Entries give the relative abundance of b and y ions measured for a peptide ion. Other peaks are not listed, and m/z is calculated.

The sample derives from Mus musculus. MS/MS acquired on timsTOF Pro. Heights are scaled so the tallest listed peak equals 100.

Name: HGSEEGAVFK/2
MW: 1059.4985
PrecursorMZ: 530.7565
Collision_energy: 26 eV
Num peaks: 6
393.250 68 y3
597.226 69 b6
650.351 68 y6
668.263 100 b7
767.332 15 b8
923.447 95 y9

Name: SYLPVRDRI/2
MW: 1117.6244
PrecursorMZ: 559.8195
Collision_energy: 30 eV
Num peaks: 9
364.187 6 b3
403.230 7 y3
461.239 8 b4
559.331 3 y4
560.308 100 b5
716.409 1 b6
755.452 12 y6
831.436 6 b7
868.536 7 y7

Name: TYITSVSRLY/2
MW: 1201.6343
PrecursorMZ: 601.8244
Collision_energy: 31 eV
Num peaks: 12
378.202 24 b3
451.266 17 y3
479.250 38 b4
538.298 35 y4
566.282 18 b5
637.367 42 y5
665.350 32 b6
724.399 45 y6
825.446 100 y7
908.484 25 b8
938.531 44 y8
1101.594 10 y9

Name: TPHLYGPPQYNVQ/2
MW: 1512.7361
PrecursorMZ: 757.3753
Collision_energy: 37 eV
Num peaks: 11
449.251 70 b4
523.251 72 y4
612.314 96 b5
651.310 100 y5
669.336 85 b6
748.362 37 y6
766.388 55 b7
845.415 36 y7
863.441 63 b8
902.437 51 y8
991.500 61 b9

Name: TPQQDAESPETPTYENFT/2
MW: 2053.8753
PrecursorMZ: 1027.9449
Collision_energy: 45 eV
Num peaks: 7
455.225 32 b4
641.289 75 b6
770.332 72 b7
857.364 100 b8
871.383 64 y7
972.431 38 y8
1083.459 24 b10

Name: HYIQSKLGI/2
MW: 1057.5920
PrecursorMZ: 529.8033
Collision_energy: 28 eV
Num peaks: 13
301.130 55 b2
302.207 18 y3
414.214 22 b3
430.302 33 y4
517.334 17 y5
542.272 42 b4
629.304 23 b5
645.393 19 y6
757.399 27 b6
758.477 100 y7
870.483 3 b7
921.540 28 y8
927.505 14 b8

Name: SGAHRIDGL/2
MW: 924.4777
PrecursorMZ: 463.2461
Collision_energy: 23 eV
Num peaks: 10
353.157 41 b4
417.234 58 y4
509.258 26 b5
573.336 61 y5
622.342 73 b6
710.394 100 y6
737.369 47 b7
781.432 42 y7
794.390 52 b8
838.453 33 y8

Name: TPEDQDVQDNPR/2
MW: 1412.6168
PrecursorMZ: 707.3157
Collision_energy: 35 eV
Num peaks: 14
328.150 81 b3
386.215 35 y3
443.177 78 b4
501.242 69 y4
571.236 47 b5
629.300 100 y5
686.263 65 b6
728.369 38 y6
785.331 42 b7
843.396 81 y7
913.390 41 b8
971.454 62 y8
1028.417 18 b9
1086.481 69 y9

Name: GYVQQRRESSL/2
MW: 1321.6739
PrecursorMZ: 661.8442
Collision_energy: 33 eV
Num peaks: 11
306.166 48 y3
320.160 77 b3
448.219 99 b4
576.278 38 b5
591.310 100 y5
732.379 86 b6
747.411 65 y6
875.469 69 y7
888.480 33 b7
1003.528 57 y8
1102.596 76 y9

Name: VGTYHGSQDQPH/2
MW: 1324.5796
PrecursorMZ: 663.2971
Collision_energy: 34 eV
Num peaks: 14
381.188 20 y3
421.208 27 b4
496.215 28 y4
558.267 54 b5
615.289 37 b6
624.274 17 y5
702.321 16 b7
711.306 17 y6
768.327 100 y7
830.379 12 b8
905.386 50 y8
945.406 51 b9
1068.449 11 y9
1073.465 60 b10

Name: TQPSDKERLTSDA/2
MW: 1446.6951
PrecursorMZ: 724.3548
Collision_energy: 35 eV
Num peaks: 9
327.166 100 b3
506.246 46 y5
529.225 33 b5
657.320 47 b6
662.347 34 y6
786.363 57 b7
791.389 47 y7
919.484 51 y8
1034.511 43 y9

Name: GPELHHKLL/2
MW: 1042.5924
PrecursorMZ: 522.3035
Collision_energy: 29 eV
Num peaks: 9
373.281 63 y3
510.340 82 y4
534.267 100 b5
647.399 50 y5
671.326 33 b6
760.483 36 y6
799.421 52 b7
889.525 55 y7
912.505 46 b8

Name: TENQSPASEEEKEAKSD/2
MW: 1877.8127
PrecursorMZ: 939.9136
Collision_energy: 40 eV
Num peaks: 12
345.140 84 b3
349.172 13 y3
420.209 100 y4
473.199 89 b4
549.251 89 y5
560.231 80 b5
657.284 39 b6
677.346 43 y6
728.321 85 b7
815.353 72 b8
1064.474 44 y9
1073.438 42 b10

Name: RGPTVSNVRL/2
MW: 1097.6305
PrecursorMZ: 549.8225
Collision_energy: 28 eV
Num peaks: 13
311.183 61 b3
387.271 29 y3
412.230 74 b4
501.314 63 y4
511.299 22 b5
588.346 52 y5
598.331 100 b6
687.415 55 y6
712.374 92 b7
788.462 47 y7
811.442 85 b8
885.515 41 y8
942.537 74 y9